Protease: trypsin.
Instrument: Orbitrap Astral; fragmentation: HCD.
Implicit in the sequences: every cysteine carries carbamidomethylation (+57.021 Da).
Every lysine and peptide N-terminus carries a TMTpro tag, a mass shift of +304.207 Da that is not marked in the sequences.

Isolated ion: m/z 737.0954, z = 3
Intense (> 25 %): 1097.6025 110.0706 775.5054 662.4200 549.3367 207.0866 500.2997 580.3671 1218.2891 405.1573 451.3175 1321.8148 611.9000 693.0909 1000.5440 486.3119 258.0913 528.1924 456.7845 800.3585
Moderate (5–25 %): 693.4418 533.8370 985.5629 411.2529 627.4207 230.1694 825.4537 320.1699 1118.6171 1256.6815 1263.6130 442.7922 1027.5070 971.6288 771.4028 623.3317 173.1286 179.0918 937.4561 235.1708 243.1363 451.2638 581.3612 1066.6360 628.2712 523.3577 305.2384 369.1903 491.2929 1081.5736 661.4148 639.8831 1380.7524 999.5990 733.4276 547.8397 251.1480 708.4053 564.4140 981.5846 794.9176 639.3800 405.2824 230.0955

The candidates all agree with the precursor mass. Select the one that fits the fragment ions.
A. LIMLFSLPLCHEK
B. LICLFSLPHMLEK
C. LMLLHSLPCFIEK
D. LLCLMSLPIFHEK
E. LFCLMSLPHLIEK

Answer: C

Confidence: 99%
Ions assigned:
110.0706	immonium H
230.0955	internal PC-CO
251.1480	internal LH
258.0913	internal PC
405.1573	internal PCF
451.2638	internal LLHS
451.3175	y1
456.7845	b5++
491.2929	b6-H2O++
500.2997	b6++
547.8397	b7-H2O++
549.3367	b2
580.3671	y2
662.4200	b3
693.4418	y3
775.5054	b4
981.5846	b6-H2O
999.5990	b6
1000.5440	y5
1097.6025	y6